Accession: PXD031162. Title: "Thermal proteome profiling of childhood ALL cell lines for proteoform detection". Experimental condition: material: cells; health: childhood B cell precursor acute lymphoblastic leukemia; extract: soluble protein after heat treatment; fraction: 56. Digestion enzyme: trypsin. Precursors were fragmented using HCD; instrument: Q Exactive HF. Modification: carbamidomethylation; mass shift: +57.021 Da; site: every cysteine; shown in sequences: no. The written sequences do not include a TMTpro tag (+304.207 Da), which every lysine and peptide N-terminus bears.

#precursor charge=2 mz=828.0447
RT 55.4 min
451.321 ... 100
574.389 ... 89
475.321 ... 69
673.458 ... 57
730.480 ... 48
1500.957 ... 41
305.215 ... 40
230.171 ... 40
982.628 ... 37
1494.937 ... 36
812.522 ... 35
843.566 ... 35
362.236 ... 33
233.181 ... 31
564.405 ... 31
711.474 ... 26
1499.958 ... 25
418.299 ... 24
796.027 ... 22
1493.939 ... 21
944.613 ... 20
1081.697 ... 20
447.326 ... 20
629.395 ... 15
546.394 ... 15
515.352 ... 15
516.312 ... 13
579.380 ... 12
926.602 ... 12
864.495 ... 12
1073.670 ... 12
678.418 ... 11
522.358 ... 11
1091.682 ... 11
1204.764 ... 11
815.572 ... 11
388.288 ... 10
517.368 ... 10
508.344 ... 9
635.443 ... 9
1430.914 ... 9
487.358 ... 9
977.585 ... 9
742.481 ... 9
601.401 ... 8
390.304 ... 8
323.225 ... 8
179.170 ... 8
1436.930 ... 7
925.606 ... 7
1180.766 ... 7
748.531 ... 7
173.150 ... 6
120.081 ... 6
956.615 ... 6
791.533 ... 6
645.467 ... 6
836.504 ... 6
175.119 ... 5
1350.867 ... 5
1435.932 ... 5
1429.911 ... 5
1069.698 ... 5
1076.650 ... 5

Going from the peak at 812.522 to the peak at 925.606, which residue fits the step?
Gap of 113.084 observed, consistent with residue mass 113.084 for leucine or isoleucine (L/I).

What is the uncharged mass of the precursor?
1654.075 Da, found by subtracting 1.00728 from the m/z and multiplying the difference by 2.

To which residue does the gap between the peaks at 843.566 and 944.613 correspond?
Delta = 101.047; match: threonine (T) (residue mass 101.048).

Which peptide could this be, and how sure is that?
GLVVGITFIK (confident)

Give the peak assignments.
120.08 -> imm(F), 305.22 -> tag ion, 362.24 -> b1, 447.33 -> a2, 451.32 -> y1, 475.32 -> b2, 546.39 -> a3, 564.41 -> y2, 574.39 -> b3, 645.47 -> a4, 673.46 -> b4, 711.47 -> y3, 730.48 -> b5, 812.52 -> y4, 815.57 -> a6, 843.57 -> b6, 925.61 -> y5, 926.60 -> b7-H2O, 944.61 -> b7, 982.63 -> y6, 1073.67 -> b8-H2O, 1081.70 -> y7, 1091.68 -> b8, 1180.77 -> y8, 1204.76 -> b9

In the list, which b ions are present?
b1, b2, b3, b4, b5, b6, b7, b8 and b9.

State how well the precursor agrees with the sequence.
The mass error is +4.2 ppm, as the calculated m/z is 828.0412.